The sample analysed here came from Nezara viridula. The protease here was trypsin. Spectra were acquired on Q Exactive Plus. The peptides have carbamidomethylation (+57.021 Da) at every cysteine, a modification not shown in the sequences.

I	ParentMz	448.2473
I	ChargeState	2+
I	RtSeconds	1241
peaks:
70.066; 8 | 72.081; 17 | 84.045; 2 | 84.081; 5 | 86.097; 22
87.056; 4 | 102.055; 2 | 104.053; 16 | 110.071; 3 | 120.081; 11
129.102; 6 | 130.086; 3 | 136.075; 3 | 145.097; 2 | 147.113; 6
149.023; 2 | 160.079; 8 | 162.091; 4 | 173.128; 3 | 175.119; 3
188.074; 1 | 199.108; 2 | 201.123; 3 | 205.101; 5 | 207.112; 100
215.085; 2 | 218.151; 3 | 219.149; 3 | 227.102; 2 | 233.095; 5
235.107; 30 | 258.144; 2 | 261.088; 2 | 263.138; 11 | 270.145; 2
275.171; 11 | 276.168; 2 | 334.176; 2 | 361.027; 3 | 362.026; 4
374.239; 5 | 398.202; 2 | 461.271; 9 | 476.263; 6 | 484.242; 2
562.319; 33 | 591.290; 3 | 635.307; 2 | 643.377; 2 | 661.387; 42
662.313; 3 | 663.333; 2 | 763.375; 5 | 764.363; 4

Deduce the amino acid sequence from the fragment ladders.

Precursor neutral mass is 894.480 Da (m/z 448.2473, charge state 2+).

y series from the C-terminal end, starting value H2O + H+ (19.018):
y1 147.113: +128.095 = K
y2 218.151: +71.038 = A
y3 275.171: +57.020 = G
y4 374.239: +99.068 = V
y5 461.271: +87.032 = S
y6 562.319: +101.048 = T
y7 661.387: +99.068 = V
Last y ion to whole peptide (MH+): 234.10 = possibly A + Y, or F + S, or H + P (order not shown)

We read the b series from the N-terminus, starting from a proton (1.007):
b2 235.107: +234.100 = possibly A + Y, or F + S, or H + P (order not shown)
b3 334.176: +99.069 = V

From these steps alone: {234.100}VTSVGAK.

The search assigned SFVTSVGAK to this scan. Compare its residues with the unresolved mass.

SF weighs 234.100, for the gap of 234.100.
Whole peptide: calculated 894.481 Da, measured 894.480.

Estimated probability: 99%
Assignments:
ion	m/z
immonium V	72.081
immonium K-NH3	84.081
immonium F	120.081
y1-H2O	129.102
y1-NH3	130.086
y1	147.113
y2-NH3	201.123
a2	207.112
y2	218.151
b2	235.107
y3-NH3	258.144
y3	275.171
b3	334.176
y4	374.239
y5	461.271
y6	562.319
y7-H2O	643.377
y7	661.387